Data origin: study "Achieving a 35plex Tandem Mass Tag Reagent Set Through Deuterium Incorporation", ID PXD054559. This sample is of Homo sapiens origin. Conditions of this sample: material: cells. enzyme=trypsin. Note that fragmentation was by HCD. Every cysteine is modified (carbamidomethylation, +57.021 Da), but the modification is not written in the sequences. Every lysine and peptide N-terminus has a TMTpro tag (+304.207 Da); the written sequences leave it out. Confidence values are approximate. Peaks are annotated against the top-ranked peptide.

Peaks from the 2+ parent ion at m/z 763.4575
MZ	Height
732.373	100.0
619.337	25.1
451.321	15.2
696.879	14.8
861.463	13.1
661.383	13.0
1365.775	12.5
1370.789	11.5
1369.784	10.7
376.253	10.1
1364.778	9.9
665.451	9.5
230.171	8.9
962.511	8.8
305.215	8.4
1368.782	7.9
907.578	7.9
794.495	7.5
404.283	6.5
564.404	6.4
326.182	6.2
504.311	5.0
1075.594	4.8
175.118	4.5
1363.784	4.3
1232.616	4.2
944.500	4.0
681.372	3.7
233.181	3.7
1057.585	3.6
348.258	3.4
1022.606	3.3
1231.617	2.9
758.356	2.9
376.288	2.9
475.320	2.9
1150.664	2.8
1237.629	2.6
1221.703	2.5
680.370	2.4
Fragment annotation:
- y1 +K, 451.321
- y2 +L, 564.404
- y3 +T, 665.451
- y4 +E, 794.495
- y5 +I, 907.578
- y6 +D, 1022.606
- y7 +Q, 1150.664
- b1 +A, 376.253
- b2 +Q, 504.311
- b3 +D, 619.337
- b5 +IE, 861.463
- b6 +T, 962.511
- b7 +L, 1075.594
- b6-H2O, 944.500
- b7-H2O, 1057.585
- a1, 348.258
- intact tag, 305.215
Best match: AQDIETLK
Assignment confidence: firm, 99%
Formula: C55[13C]14H118N12[15N]4O21
Theoretical neutral mass: 1524.9009 Da
Matched intensity: 37%
Organism: Homo sapiens
Precursor neutral mass: 1524.900 Da
Stretches of unproven order: none